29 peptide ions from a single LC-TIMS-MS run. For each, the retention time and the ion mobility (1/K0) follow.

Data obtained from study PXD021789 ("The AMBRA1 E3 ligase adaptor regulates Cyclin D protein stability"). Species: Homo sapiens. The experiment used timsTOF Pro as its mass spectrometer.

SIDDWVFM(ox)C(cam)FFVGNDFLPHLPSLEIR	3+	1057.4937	44.3	1.061
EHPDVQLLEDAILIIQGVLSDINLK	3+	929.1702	47.3	1.026
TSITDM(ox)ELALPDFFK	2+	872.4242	31.4	1.127
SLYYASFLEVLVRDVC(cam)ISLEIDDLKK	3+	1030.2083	46.8	1.234
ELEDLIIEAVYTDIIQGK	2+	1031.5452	43.5	1.208
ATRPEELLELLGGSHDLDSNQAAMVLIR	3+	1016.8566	33.4	1.100
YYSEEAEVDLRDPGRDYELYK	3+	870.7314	19.9	1.061
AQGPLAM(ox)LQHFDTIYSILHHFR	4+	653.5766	33.2	0.893
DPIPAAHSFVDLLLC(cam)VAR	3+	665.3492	38.6	0.936
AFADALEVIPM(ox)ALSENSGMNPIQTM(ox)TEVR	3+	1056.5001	34.2	1.129
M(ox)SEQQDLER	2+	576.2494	1.7	0.880
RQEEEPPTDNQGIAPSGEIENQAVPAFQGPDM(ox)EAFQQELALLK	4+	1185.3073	31.9	1.011
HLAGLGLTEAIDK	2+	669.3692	18.6	0.998
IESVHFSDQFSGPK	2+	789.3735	17.0	1.050
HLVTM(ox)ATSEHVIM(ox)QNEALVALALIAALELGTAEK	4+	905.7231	45.6	1.151
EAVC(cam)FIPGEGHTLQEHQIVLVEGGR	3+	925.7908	23.0	1.053
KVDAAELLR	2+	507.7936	13.5	0.860
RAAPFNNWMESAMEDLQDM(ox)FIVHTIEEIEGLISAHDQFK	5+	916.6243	46.9	1.103
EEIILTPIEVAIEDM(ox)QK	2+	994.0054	32.2	1.179
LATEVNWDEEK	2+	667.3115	14.9	0.973
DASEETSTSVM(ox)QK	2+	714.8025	2.5	0.955
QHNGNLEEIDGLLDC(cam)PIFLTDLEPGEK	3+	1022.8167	35.0	1.045
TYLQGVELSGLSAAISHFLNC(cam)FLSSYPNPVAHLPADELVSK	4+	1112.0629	46.9	1.213
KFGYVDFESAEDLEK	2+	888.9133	21.4	1.109
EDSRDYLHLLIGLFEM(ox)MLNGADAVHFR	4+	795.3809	47.0	1.015
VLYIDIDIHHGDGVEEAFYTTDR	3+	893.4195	25.9	1.022
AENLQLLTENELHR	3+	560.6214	19.6	0.866
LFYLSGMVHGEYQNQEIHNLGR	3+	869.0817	23.1	1.102
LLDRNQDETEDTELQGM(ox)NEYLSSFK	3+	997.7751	21.1	1.029